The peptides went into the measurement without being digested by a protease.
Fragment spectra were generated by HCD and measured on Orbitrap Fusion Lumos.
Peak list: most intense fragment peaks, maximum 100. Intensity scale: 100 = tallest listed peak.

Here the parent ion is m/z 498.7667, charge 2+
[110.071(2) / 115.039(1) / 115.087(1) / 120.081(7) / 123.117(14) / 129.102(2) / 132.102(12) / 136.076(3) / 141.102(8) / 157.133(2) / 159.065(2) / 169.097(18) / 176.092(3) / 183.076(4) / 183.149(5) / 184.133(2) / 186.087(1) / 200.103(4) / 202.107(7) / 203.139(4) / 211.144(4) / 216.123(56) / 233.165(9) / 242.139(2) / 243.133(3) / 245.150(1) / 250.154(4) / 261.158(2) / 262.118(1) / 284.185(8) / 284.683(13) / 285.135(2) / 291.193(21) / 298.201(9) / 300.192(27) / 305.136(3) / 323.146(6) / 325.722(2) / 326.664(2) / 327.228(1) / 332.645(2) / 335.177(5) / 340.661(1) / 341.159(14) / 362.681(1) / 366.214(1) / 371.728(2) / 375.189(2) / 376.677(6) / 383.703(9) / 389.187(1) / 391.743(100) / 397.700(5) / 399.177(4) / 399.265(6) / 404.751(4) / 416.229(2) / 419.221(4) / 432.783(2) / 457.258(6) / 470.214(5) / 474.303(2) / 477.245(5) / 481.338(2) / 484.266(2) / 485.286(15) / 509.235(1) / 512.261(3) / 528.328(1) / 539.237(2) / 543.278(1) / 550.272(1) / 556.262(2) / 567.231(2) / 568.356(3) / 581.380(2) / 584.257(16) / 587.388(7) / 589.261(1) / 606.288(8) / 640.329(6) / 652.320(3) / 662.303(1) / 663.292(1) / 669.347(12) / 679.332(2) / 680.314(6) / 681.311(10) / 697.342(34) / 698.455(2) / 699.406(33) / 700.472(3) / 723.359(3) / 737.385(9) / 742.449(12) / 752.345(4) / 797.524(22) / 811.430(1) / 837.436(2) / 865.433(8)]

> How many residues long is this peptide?
9 residues in total.

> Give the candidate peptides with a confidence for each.
GQHFNIPAI (confidence 0.99)

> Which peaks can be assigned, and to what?
132.102 = y1, 203.139 = y2, 300.192 = y3, 186.087 = b2, 323.146 = b3, 470.214 = b4, 584.257 = b5, 697.342 = b6, 397.700 = b7++, 865.433 = b8, 305.136 = b3-H2O, 567.231 = b5-NH3, 679.332 = b6-H2O, 680.314 = b6-NH3, 340.661 = b6-NH3++, 389.187 = b7-NH3++, 556.262 = a5, 669.347 = a6, 837.436 = a8, 399.177 = HFN internal, 512.261 = HFNI internal, 110.071 = imm. H, 120.081 = imm. F

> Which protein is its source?
Kynureninase (KYNU, Q16719), residues 228 to 236.

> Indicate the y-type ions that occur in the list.
y1, y2 and y3.

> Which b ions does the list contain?
b2, b3, b4, b5, b6, b7 and b8.